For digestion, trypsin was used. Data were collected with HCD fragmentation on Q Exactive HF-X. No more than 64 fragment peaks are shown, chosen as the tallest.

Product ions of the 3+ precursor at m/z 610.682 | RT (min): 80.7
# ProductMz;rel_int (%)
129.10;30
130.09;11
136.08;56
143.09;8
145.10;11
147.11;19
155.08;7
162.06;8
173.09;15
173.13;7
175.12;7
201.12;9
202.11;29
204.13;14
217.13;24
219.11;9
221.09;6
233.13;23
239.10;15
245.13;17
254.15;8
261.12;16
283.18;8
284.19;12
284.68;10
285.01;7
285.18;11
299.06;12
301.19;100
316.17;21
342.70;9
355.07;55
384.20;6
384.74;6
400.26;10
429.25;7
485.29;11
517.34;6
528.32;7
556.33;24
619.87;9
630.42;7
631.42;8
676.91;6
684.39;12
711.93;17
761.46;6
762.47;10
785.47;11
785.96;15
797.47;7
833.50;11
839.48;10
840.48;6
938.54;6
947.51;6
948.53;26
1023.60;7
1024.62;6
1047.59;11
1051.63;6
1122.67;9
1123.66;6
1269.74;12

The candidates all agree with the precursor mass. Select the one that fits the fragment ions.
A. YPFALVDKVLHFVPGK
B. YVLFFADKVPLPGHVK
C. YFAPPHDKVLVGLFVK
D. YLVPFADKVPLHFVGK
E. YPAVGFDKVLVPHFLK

A

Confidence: 99%
Peaks accounted for:
y1-H2O	129.10
y1-NH3	130.09
immonium Y	136.08
y1	147.11
y2	204.13
a2	233.13
int(VPG)	254.15
b2	261.12
y3-H2O	283.18
y3	301.19
int(PFA)	316.17
y6²⁺	342.70
int(HFV)	384.20
y4	400.26
int(PFAL)	429.25
y15³⁺	556.33
y11²⁺	619.87
y6	684.39
y13²⁺	711.93
y14²⁺	785.47
y14²⁺ isotope	785.96
y7	797.47
y9	1024.62